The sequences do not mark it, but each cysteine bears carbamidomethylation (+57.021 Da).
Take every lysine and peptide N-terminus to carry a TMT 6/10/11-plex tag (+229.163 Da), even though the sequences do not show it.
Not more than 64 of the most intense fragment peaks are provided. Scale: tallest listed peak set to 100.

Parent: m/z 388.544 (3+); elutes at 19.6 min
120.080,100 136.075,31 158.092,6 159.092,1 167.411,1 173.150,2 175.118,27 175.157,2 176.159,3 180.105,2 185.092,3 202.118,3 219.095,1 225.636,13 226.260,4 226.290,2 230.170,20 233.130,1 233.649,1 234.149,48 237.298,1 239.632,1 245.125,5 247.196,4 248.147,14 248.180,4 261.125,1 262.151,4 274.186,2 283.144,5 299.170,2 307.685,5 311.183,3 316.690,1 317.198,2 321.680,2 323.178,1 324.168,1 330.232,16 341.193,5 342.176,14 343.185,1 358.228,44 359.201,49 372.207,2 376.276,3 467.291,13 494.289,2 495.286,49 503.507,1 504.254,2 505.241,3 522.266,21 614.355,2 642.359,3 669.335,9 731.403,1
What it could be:
1) QHFYPSR [secure, 99%]
Modified residues: only the fixed ones; Molecular formula: C51[13C]4H79N14[15N]O13; Explained intensity: 79%; Bonds covered: 6 of 6; From protein: Eukaryotic translation initiation factor 4 gamma 1 (EIF4G1, Q04637); Residues: 49-55; Organism: Homo sapiens; Measured neutral mass: 1162.610 Da
Fragment assignments:
120.080	imm(F)
136.075	imm(Y)
158.092	y1-NH3+
175.118	y1+
180.105	y3++
185.092	internal PS
230.170	whole tag
233.130	internal YP-CO
239.632	b2-NH3++
245.125	y2-NH3+
248.147	b2++
261.125	internal YP
262.151	y2+
321.680	b3++
330.232	a1+
341.193	y3-H2O+
342.176	y3-NH3+
358.228	b1+
359.201	y3+
467.291	a2+
495.286	b2+
504.254	y4-H2O+
505.241	y4-NH3+
522.266	y4+
614.355	a3+
642.359	b3+
669.335	y5+

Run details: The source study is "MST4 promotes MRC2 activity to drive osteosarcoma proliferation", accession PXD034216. Sampled organism(s): Homo sapiens. Sample details: strain: SaOS-2; material: osteosarcoma cells; tmt mix: MST4 overexpression and empty vector control, three replicates each. Protease for the digest: trypsin. MS instrument: Orbitrap Fusion | fragmentation: HCD.